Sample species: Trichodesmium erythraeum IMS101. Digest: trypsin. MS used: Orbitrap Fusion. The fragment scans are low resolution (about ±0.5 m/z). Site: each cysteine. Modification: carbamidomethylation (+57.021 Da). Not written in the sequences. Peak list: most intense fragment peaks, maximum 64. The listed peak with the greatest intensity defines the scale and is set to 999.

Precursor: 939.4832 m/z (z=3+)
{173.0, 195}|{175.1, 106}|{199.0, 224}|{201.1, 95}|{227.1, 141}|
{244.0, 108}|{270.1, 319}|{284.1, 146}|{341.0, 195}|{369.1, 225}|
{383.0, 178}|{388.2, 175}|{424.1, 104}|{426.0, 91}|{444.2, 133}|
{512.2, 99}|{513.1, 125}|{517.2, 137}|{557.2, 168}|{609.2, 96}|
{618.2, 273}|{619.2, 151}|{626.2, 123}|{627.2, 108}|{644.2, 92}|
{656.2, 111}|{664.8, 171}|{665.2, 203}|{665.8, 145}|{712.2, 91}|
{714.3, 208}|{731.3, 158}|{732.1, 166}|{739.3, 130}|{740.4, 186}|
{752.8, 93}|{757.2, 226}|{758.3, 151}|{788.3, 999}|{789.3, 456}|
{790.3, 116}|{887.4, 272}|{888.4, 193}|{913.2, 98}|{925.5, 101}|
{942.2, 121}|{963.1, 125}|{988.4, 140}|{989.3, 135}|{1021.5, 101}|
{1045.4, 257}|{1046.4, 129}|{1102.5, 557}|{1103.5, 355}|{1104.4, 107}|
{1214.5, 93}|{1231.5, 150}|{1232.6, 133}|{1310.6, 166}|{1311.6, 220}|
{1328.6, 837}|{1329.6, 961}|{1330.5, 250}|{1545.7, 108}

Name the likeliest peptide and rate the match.
SISLENIPTAVFSEPEGGTVGLTEAAAR (99%)

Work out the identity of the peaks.
173.0: a2, 175.1: y1, 201.1: b2, 270.1: b3-H2O, 388.2: y4, 444.2: y9^2+, 512.2: b5-H2O, 517.2: y5, 618.2: y6, 626.2: b6-H2O, 644.2: b6, 665.2: y14^2+, 714.3: y7-NH3, 731.3: y7, 739.3: b7-H2O, 740.4: b7-NH3, 757.2: b7, 788.3: y8, 789.3: y8 isotope, 887.4: y9, 888.4: y9 isotope, 988.4: y10, 1021.5: y21-H2O^2+, 1045.4: y11, 1046.4: y11 isotope, 1102.5: y12, 1103.5: y12 isotope, 1214.5: y13-NH3, 1231.5: y13, 1232.6: y13 isotope, 1310.6: y14-H2O, 1311.6: y14-NH3, 1328.6: y14

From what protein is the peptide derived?
Glutathione reductase (Tery_4747, Q10VM1), residues 331 to 358.

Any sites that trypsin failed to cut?
No, none.

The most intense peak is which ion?
m/z 788.3, ion y8, the last 8 residues (GLTEAAAR), charge 1+.

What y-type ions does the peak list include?
y1, y4, y5, y6, y7, y8, y9, y10, y11, y12, y13 and y14.